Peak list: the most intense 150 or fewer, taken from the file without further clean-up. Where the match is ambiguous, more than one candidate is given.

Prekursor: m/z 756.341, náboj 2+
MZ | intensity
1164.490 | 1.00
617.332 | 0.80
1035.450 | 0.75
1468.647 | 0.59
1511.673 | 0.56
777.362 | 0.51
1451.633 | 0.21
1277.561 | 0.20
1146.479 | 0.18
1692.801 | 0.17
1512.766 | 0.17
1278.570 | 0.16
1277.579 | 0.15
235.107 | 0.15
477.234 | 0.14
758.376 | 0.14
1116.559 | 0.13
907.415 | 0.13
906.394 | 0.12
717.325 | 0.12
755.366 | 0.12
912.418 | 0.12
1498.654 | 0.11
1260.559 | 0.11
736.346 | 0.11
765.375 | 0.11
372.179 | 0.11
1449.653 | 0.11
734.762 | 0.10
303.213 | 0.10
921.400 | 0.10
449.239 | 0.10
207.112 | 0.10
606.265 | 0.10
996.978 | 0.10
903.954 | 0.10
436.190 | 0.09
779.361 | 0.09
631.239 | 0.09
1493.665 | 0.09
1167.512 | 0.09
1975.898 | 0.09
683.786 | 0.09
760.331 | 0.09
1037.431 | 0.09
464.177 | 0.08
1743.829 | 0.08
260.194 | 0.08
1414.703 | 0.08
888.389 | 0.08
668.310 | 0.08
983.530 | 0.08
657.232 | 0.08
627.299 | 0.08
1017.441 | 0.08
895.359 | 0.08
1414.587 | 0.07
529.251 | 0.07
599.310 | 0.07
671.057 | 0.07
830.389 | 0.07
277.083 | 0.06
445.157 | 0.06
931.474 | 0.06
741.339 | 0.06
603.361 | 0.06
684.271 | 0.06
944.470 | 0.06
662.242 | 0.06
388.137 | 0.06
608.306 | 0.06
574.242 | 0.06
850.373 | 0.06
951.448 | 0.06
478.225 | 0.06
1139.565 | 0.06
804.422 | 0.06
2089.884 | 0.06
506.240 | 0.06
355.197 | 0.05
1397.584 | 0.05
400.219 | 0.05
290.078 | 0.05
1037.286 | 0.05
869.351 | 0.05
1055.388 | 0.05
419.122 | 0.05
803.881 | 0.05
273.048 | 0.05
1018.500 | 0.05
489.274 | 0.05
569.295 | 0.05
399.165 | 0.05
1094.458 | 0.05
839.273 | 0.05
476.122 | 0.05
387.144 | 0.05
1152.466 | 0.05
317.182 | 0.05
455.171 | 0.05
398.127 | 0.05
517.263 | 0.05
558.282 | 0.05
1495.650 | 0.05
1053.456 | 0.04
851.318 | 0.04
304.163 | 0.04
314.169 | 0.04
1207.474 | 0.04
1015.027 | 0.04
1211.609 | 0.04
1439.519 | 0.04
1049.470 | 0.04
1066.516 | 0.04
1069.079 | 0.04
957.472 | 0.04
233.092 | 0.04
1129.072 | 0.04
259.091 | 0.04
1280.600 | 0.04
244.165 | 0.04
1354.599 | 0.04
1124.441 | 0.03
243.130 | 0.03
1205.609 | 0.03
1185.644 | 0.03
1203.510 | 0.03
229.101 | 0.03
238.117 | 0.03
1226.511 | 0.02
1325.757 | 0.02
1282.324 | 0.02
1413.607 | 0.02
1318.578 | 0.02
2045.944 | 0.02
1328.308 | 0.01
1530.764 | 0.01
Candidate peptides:
1) AYLEEEC[Carbamidomethyl]PEMLK - confident, 99%
Modifications: carbamidomethylation on C7; Monoisotopic mass: 1510.6684 Da; Bond coverage: 6 of 11; Protein: Zinc-alpha-2-glycoprotein (Azgp1, Q64726); Location: 175-186; Species: Mus musculus; Observed mass: 1510.667 Da; Residues the ladder does not order: A1-Y2, P8-M10, L11-K12
Annotation: 207.112: a2; 235.107: b2; 260.194: y2; 372.179: int(LEE); 388.137: int(EEE); 419.122: int(EEC[Carbamidomethyl]); 449.239: a4; 477.234: b4; 574.242: y9-NH3 2+; 617.332: y5; 760.331: y6-NH3; 777.362: y6; 888.389: y7-H2O; 895.359: b7; 1017.441: y8-H2O; 1035.450: y8; 1146.479: y9-H2O; 1164.490: y9; 1260.559: y10-NH3; 1277.579: y10; 1511.673: prec

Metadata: Organism of origin: Mus musculus. Conditions of this sample: material: sperm from caudal epididymis; time: 8 weeks old; multiplexed genotypes: Tmem232 knockout and wild type. Proteolysis: trypsin. For these measurements the instrument was timsTOF Pro. Multiply charged fragments may be listed at their singly charged m/z, since the data were charge-deconvoluted.